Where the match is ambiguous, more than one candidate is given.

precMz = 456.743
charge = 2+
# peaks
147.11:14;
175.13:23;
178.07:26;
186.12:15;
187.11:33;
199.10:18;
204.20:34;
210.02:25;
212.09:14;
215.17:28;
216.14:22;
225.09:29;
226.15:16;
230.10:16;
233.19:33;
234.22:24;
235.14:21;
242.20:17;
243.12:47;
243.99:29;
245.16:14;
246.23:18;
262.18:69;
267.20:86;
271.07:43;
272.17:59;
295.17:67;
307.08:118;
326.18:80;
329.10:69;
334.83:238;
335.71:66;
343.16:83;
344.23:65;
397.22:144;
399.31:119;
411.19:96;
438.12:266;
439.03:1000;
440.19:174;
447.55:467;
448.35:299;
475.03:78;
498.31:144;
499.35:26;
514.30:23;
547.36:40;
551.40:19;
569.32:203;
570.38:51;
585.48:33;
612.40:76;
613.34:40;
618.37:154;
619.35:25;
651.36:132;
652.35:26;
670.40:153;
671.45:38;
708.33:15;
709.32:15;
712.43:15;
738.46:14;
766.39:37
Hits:
- [Formyl]-TLTAVHDK	75%
- T[Formyl]LTAVHDK	10%
Same sequence; the site is what is uncertain.
Observed mass: 911.471 Da
Ion assignments (best match): 147.11 is y1; 215.17 is a2; 225.09 is b2-H2O; 243.12 is b2; 262.18 is y2; 326.18 is b3-H2O; 344.23 is b3; 397.22 is b4-H2O; 399.31 is y3; 447.55 is precursor-H2O(2+); 498.31 is y4; 499.35 is y4 iso1; 514.30 is b5; 569.32 is y5; 570.38 is y5 iso1; 651.36 is b6; 670.40 is y6; 671.45 is y6 iso1; 766.39 is b7

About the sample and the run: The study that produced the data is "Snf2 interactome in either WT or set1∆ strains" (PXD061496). The analysed material came from Saccharomyces cerevisiae. Sample conditions: material: Snf2-GFP affinity purification; extract: GFP nanobody pull-down, in-gel trypsin digest. Enzyme: trypsin. MS/MS acquired on Orbitrap Fusion. Expect fragment mass errors of up to 0.5 m/z.